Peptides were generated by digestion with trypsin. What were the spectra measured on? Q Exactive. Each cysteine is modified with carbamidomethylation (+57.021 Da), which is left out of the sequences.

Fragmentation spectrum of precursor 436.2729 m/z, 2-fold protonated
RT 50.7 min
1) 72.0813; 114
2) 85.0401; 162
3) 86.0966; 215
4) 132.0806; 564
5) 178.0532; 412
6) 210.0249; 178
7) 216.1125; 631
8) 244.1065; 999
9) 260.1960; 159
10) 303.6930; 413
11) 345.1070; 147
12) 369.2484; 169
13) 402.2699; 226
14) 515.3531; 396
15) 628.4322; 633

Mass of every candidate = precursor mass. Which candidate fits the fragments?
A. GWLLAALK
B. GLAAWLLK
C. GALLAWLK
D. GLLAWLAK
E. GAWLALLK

A; GWLLAALK.

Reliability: 0.99
Marked peaks: [(86.0966, "L/I immonium"), (216.1125, "a2"), (244.1065, "b2"), (260.1960, "y2"), (369.2484, "int LLAA"), (402.2699, "y4"), (515.3531, "y5"), (628.4322, "y6")]